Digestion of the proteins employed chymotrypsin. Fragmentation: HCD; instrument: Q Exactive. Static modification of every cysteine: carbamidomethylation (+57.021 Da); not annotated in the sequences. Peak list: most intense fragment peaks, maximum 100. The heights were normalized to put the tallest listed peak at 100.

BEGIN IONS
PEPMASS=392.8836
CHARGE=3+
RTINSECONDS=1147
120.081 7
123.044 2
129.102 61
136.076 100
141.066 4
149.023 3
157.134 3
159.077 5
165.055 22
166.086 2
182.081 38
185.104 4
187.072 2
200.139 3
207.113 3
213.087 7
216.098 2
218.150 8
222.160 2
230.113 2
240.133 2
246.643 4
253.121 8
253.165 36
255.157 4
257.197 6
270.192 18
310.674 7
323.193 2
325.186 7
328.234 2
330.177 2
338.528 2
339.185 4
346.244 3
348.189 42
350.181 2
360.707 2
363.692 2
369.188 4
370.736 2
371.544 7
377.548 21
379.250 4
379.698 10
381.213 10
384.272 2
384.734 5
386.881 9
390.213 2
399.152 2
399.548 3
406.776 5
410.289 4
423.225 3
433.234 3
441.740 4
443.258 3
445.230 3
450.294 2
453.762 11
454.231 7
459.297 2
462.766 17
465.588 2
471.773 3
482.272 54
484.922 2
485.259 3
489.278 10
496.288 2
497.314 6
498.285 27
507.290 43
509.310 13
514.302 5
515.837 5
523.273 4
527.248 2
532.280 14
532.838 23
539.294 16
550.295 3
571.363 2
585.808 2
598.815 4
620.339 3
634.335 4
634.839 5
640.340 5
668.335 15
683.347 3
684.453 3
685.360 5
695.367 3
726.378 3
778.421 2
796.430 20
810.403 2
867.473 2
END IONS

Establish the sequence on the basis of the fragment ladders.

The precursor, m/z 392.8836 with charge state 3+, has neutral mass 1175.629 Da.

y ions, from the C-terminus, starting at water plus a proton (19.018):
y1 182.081: +163.063 = Y
y2 253.121: +71.040 = A
y3 381.213: +128.092 = K
y4 509.310: +128.097 = K
y6 695.367: +186.057 = perhaps A + D, or E + G (order unknown)
y7 810.403: +115.036 = D
Between the last y ion and the whole peptide (MH+): 366.23 = an unassigned stretch

b fragments, read from the N-terminus, starting with one proton (1.007):
b2 270.192: +269.185 = perhaps L/I + R (order unknown)
b4 482.272: +212.080 = perhaps D + P (order unknown)
b5 539.294: +57.022 = G
b6 668.335: +129.041 = E
b7 796.430: +128.095 = K
Between the last b ion and the whole peptide (MH+ - H2O): 362.20 = an unassigned stretch

Across the two ladders, b 270.192 to the complement of y 810.403: 97.05 = P

Putting the steps together: <269.185>PDGEKKAY. This is not a full sequence.

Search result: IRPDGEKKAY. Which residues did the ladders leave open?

269.185 = IR (calculated 269.185)
The whole peptide comes to 1175.630 Da, against 1175.629 measured.

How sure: 0.99
Matched peaks: Imm-Y 136.076; internal-GE-CO 159.077; y1 182.081; internal-GE 187.072; internal-KA 200.139; internal-PD 213.087; y4-NH3(2+) 246.643; y2 253.121; b2-NH3 253.165; y4(2+) 255.157; internal-KK 257.197; b2 270.192; y5-H2O(2+) 310.674; internal-KKA 328.234; y6-H2O(2+) 339.185; y6(2+) 348.189; internal-RPD 369.188; y3 381.213; prec-H2O(3+) 386.881; internal-PDGE 399.152; internal-GEKK 443.258; b8-H2O(2+) 453.762; y8(2+) 454.231; b8(2+) 462.766; b4 482.272; b9-H2O(2+) 489.278; b9(2+) 498.285; y4 509.310; y9-H2O(2+) 523.273; internal-PDGEK 527.248; y9(2+) 532.280; b5 539.294; y5-H2O 620.339; a6 640.340; b6 668.335; y6 695.367; b7-H2O 778.421; b7 796.430; y7 810.403